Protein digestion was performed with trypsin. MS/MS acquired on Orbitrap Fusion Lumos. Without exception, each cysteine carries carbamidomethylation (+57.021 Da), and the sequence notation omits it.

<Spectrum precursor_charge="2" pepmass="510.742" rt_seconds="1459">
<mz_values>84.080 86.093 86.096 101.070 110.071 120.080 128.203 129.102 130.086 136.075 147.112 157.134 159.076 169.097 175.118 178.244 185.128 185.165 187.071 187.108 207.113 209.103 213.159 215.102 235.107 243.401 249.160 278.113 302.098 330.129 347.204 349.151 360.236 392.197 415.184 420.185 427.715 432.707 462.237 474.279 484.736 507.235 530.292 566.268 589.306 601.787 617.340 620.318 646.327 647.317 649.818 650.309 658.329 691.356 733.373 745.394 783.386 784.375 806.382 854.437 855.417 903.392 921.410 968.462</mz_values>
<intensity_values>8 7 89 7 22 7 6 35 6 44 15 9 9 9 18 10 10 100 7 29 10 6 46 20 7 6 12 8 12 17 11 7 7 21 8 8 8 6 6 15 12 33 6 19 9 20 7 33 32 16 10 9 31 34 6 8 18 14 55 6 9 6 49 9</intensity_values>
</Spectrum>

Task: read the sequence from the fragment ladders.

The 2+ precursor ion, m/z 510.742, has neutral mass 1019.469 Da.

y series, C-terminal end first, starting from the mass of water plus a proton (19.018):
y1 175.118: +156.100 = R
y3 347.204: +172.086 = a gap (could be A + T, in either order)
y4 507.235: +160.031 = C(+57.02)
y5 620.318: +113.083 = L/I
y6 691.356: +71.038 = A
y7 806.382: +115.026 = D
y8 921.410: +115.028 = D
Spacing between the final y ion and MH+: 99.07 = V

Reading from the N-terminal end, the b series starts at a proton (1.007):
b2 215.102: +214.095 = a gap (could be D + V, in either order)
b3 330.129: +115.027 = D

Result: VDDALC[172.086 Da]R, incomplete where a mass is shown. L stands for leucine or isoleucine, which have the same mass.

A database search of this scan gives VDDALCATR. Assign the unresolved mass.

172.086 Da is AT, whose residues add up to 172.085.
Whole peptide: calculated 1019.471 Da, measured 1019.469.

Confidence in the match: 99%
Marked peaks: immonium L/I 86.096, y1 175.118, a2 187.108, b2 215.102, DDA internal 302.098, b3 330.129, y3 347.204, DDAL internal 415.184, y4 507.235, y5 620.318, y6 691.356, y7 806.382, y8-H2O 903.392, y8 921.410